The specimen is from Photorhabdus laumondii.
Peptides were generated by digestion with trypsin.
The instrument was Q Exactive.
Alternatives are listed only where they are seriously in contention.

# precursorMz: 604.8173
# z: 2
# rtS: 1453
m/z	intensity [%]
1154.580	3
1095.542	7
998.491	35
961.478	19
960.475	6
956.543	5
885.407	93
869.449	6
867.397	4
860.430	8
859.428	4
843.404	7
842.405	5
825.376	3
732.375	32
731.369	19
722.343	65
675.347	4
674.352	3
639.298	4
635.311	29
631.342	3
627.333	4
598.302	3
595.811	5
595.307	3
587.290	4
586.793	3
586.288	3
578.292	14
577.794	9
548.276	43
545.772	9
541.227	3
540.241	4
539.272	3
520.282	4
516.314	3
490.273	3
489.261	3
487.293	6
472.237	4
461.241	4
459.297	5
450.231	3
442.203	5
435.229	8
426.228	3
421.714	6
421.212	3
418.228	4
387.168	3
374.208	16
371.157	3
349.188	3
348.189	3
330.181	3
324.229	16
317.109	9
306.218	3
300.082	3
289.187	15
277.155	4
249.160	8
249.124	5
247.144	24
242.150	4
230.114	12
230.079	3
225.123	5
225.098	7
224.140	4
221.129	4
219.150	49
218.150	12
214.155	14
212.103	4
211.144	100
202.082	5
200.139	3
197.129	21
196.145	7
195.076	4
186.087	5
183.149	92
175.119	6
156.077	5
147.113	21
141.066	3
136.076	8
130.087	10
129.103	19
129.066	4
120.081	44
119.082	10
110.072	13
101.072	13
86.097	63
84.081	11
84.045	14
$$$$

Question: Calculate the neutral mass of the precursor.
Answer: Multiplying (m/z − 1.00728) by 2 gives a neutral mass of 1207.620 Da.

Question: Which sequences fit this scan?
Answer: LPIYSGGATSSR (prob. 99%)

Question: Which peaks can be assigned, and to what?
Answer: imm(L/I) 86.097, internal GA-CO 101.072, internal GA 129.066, imm(Y) 136.076, y_1 175.119, a_2 183.149, internal GGA 186.087, internal SGG 202.082, b_2 211.144, internal GAT-H2O 212.103, internal GAT 230.114, internal IY-CO 249.160, internal IY 277.155, b_3-H2O 306.218, b_3 324.229, y_3 349.188, internal PIY 374.208, internal IYSG 421.212, y_4 450.231, a_4 459.297, internal PIYS 461.241, b_4 487.293, y_11-H2O^2 539.272, y_11^2 548.276, y_6 578.292, p-H2O^2 595.811, b_6 631.342, y_7 635.311, y_8 722.343, y_9-H2O 867.397, y_9 885.407, y_10 998.491, y_11 1095.542

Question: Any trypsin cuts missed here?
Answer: Missed cleavages: none.